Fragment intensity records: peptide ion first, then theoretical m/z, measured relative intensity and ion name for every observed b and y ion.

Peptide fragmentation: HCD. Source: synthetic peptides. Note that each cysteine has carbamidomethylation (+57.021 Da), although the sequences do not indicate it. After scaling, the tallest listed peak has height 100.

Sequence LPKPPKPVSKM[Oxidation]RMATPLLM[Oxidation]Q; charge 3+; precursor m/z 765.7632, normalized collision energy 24
147.076(46) "y1"
211.144(8) "b2"
294.112(54) "y2"
339.239(15) "b3"
407.196(16) "y3"
617.333(20) "y5"
789.455(3) "b14^2"
839.978(29) "b15^2"
930.499(5) "y16^2"
945.047(43) "b17^2"
979.025(33) "y17^2"
1001.589(100) "b18^2"
1075.107(46) "b19^2"

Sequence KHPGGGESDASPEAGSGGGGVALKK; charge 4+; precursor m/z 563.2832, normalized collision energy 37
147.113(15) "y1"
230.168(3) "y4^2"
266.161(30) "b2"
267.643(1) "b6^2"
275.208(26) "y2"
279.702(2) "y5^2"
308.213(4) "y6^2"
332.164(8) "b7^2"
336.724(8) "y7^2"
363.214(2) "b3"
365.235(9) "y8^2"
375.680(5) "b8^2"
388.292(14) "y3"
393.745(15) "y9^2"
409.895(33) "y14^3"
420.235(2) "b4"
433.194(23) "b9^2"
437.261(12) "y10^2"
438.905(3) "y15^3"
459.329(43) "y4"
465.772(13) "y11^2"
468.712(21) "b10^2"
477.257(1) "b5"
501.291(24) "y12^2"
512.228(19) "b11^2"
534.278(5) "b6"
558.397(7) "y5"
560.755(4) "b12^2"
565.812(13) "y13^2"
614.338(100) "y14^2"
615.419(5) "y6"
625.276(13) "b13^2"
657.854(19) "y15^2"
660.794(2) "b14^2"
663.321(13) "b7"
672.440(14) "y7"
689.305(3) "b15^2"
693.373(4) "y16^2"
729.462(21) "y8"
750.353(7) "b8"
750.886(2) "y17^2"
786.483(35) "y9"
794.402(2) "y18^2"
865.380(16) "b9"
873.515(17) "y10"
930.537(38) "y11"
936.417(17) "b10"
1001.574(37) "y12"
1023.449(16) "b11"
1130.616(12) "y13"
1227.669(5) "y14"

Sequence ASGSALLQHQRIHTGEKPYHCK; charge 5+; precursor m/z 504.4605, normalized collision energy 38
147.113(30) "y1"
159.076(68) "b2"
216.098(18) "b3"
303.130(5) "b4"
307.143(100) "y2"
352.663(28) "y5^2"
444.202(47) "y3"
509.261(15) "y12^3"
560.266(9) "y9^2"
597.634(26) "y14^3"
607.266(20) "y4"
640.320(15) "y15^3"
678.015(32) "y16^3"
704.318(79) "y5"
715.709(20) "y17^3"
739.388(15) "y18^3"
763.388(10) "y12^2"
787.406(14) "y20^3"
827.418(12) "y13^2"
832.413(16) "y6"
895.947(28) "y14^2"
959.976(13) "y15^2"
1016.518(8) "y16^2"
1018.477(12) "y8"
1119.525(11) "y9"